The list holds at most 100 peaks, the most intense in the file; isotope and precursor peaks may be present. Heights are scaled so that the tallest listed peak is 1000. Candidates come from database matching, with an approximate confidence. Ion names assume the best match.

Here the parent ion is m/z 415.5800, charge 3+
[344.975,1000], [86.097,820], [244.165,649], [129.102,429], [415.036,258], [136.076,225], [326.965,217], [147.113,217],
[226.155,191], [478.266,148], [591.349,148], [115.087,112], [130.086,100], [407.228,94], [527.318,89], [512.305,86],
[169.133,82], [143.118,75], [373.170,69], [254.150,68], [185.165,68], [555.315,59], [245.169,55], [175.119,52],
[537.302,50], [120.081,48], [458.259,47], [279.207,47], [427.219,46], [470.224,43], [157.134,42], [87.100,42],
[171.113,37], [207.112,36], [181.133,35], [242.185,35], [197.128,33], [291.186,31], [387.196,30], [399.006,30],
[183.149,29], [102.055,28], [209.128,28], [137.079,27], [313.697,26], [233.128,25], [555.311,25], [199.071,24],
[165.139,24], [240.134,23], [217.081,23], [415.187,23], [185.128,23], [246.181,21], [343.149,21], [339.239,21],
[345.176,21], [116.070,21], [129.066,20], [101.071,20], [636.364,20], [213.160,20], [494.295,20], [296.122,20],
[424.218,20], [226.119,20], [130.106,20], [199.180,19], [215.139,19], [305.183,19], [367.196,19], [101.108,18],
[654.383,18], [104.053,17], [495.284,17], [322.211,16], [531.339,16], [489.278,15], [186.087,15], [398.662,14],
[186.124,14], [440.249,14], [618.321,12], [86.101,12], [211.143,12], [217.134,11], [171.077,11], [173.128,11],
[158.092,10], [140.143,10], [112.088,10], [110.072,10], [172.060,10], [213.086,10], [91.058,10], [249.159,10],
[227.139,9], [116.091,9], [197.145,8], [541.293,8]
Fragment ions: [(147.113, "y1 +K"), (244.165, "y2 +P"), (407.228, "y3 +Y"), (478.266, "y4 +A"), (591.349, "y5 +I"), (242.185, "b2 +LK"), (458.259, "b4 +ES"), (555.315, "b5 +P"), (654.383, "b6 +V"), (129.102, "y1-H2O"), (130.086, "y1-NH3"), (226.155, "y2-H2O"), (227.139, "y2-NH3"), (440.249, "b4-H2O"), (537.302, "b5-H2O"), (636.364, "b6-H2O"), (527.318, "a5"), (157.134, "int(IA-CO)"), (169.133, "int(PV-CO)"), (185.128, "int(IA)"), (185.165, "int(VI-CO)"), (197.128, "int(PV)"), (199.071, "int(ES-H2O)"), (213.160, "int(VI)"), (217.081, "int(ES)"), (345.176, "int(KES)"), (86.097, "Imm-L/I"), (101.108, "Imm-K"), (102.055, "Imm-E"), (136.076, "Imm-Y"), (87.100, "Imm-L/I 13C"), (130.106, "y1-H2O 13C"), (137.079, "Imm-Y 13C"), (245.169, "y2 13C")]
Suggested sequence: LKESPVIAYPK
Confidence: 0.99
Not ruled out: -
PTMs: none
Monoisotopic mass: 1243.7176 Da
Precursor mass error: +0.4 ppm
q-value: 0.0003
Source protein: Precorrin-2 C(20)-methyltransferase (cobI, A0A0B6ALY4)
Measured neutral mass: 1243.718 Da

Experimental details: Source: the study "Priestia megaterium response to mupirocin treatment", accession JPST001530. The sample under study is from Priestia megaterium NBRC 15308 = ATCC 14581. Peptides were produced with trypsin as the protease. Source instrument: Q Exactive.